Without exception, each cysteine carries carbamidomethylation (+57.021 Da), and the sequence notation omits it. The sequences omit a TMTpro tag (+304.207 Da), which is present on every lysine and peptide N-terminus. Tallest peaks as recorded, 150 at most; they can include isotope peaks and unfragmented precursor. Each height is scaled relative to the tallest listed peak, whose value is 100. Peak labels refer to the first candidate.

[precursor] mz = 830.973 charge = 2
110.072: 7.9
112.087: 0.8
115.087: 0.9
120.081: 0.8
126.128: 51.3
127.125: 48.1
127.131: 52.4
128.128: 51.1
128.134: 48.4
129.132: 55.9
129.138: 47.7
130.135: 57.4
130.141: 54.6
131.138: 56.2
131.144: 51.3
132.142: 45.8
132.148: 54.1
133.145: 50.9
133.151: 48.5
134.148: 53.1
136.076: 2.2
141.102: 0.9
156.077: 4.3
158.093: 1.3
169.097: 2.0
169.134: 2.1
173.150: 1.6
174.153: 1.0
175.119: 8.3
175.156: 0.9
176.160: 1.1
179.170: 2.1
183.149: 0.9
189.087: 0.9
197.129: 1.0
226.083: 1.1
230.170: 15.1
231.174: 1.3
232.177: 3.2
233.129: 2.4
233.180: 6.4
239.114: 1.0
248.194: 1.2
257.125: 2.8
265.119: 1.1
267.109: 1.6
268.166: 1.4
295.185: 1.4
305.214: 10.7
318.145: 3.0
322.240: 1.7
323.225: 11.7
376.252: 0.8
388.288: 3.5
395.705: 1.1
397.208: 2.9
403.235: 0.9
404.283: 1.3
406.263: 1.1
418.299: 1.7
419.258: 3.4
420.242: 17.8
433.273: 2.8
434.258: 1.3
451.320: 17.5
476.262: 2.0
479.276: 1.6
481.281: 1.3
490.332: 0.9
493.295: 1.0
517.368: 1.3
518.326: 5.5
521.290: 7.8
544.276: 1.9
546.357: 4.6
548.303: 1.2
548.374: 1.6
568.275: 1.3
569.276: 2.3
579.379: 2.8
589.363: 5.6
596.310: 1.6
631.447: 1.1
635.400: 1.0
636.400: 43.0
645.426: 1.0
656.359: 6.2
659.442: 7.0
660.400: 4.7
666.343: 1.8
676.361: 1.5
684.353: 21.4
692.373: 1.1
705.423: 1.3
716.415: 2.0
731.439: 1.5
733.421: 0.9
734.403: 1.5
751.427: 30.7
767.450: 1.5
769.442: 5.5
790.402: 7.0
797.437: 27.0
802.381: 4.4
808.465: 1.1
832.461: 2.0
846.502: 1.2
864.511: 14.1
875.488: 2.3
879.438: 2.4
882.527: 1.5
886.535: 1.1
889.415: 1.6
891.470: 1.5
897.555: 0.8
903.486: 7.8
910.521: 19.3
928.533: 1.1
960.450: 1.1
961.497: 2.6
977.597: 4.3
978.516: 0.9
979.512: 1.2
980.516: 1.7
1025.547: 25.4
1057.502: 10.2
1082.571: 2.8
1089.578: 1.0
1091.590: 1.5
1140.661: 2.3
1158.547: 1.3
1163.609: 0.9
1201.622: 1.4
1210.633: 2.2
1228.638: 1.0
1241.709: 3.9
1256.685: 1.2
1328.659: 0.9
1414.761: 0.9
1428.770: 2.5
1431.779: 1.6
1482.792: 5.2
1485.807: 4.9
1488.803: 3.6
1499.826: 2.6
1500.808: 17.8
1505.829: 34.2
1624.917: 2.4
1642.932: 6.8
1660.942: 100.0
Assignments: 126.128 is reporter ion, 127.125 is reporter ion, 127.131 is reporter ion, 128.128 is reporter ion, 128.134 is reporter ion, 129.132 is reporter ion, 129.138 is reporter ion, 130.135 is reporter ion, 130.141 is reporter ion, 131.138 is reporter ion, 131.144 is reporter ion, 132.142 is reporter ion, 132.148 is reporter ion, 133.145 is reporter ion, 133.151 is reporter ion, 134.148 is reporter ion, 136.076 is imm(Y), 305.214 is cleaved tag, 420.242 is b1, 451.320 is y1, 493.295 is a2, 521.290 is b2, 579.379 is y2, 636.400 is y3, 656.359 is a3, 666.343 is b3-H2O, 684.353 is b3, 733.421 is y4-H2O, 734.403 is y4-NH3, 751.427 is y4, 769.442 is a4, 797.437 is b4, 864.511 is y5, 882.527 is a5, 910.521 is b5, 977.597 is y6, 1025.547 is b6, 1082.571 is b7, 1140.661 is y7, 1210.633 is b8, 1241.709 is y8, 1660.942 is parent
Peptide candidates:
#1 DTYILN[Deamidated]GQK 99%
Molecular formula: C62[13C]14H123N13[15N]4O23
Bonds covered: 8 of 8
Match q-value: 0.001
Protein: Acyl-CoA dehydrogenase family member 10 (ACAD10, A0A9F3W271)
Location: 831-839
Taxon: Python bivittatus
Precursor neutral mass: 1659.931 Da

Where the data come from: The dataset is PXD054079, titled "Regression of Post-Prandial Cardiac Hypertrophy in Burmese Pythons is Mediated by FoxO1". This sample is of Python bivittatus origin. Recorded for this sample: material: heart ventricle tissue; mixed: pooled feeding timepoints (TMT multiplex). For digestion, trypsin was used. Which instrument? Q Exactive HF-X. Charge deconvolution was applied to those fragments whose charge was readable.